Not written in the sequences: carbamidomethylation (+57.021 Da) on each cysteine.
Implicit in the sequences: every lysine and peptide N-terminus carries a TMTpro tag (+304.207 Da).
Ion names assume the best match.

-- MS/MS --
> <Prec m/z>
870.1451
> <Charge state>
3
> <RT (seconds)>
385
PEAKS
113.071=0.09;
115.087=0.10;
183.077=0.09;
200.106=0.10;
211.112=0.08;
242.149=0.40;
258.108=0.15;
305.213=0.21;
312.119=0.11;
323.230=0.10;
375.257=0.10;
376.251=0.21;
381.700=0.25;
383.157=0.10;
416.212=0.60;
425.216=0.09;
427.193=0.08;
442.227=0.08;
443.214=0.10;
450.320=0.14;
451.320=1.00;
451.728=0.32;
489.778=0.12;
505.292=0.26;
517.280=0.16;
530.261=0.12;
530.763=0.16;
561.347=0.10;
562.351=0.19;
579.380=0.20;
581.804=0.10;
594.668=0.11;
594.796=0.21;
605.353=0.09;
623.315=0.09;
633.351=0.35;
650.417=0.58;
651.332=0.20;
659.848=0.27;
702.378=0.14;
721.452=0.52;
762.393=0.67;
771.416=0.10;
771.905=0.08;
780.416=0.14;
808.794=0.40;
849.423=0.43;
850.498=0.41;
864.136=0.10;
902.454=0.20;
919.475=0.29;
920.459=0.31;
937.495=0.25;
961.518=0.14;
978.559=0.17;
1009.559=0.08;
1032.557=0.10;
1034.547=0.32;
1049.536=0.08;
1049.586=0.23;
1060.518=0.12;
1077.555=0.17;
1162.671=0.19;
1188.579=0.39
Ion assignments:
* 451.320 = y1
* 762.393 = b4
* 650.417 = y3
* 721.452 = y4
* 849.423 = b5
* 850.498 = y5
* 242.149 = internal QL
* 1188.579 = b8-NH3
* 633.351 = b3
* 920.459 = b6
* 659.848 = b9^2
* 505.292 = b2
* 1049.586 = y7
* 594.796 = b8-NH3^2
* 376.251 = b1
* 305.213 = cleaved tag
* 651.332 = b9-NH3^2
* 902.454 = b6-H2O
* 579.380 = y2
* 1162.671 = y8
* 562.351 = y2-NH3
* 1077.555 = b7
* 978.559 = y6
* 530.763 = b7-NH3^2
* 258.108 = internal EQ
* 780.416 = b11^2
* 961.518 = y6-NH3
* 489.778 = y6^2
* 1060.518 = b7-NH3
* 864.136 = p-H2O^3
* 1032.557 = y7-NH3
* 771.416 = b11-H2O^2
* 605.353 = a3
* 442.227 = internal LAQE
* 771.905 = b11-NH3^2
First choice: AEQESAR[Deamidated]QLQLAQEAAQK, good
Modified residues: citrullination on R7
Molecular formula: C98[13C]14H188N28[15N]4O38
Share of listed intensity explained: 66%
Bonds covered: 16 of 17
Species: Homo sapiens

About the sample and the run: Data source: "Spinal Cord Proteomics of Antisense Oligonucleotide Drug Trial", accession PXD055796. Biological source: Homo sapiens. Experimental condition: run type: fraction series; material: spinal cord tissue; extract: high-pH reversed-phase peptide fraction; fraction: 57. Proteolytic enzyme: trypsin. Acquisition details: instrument Orbitrap Astral, fragmentation HCD.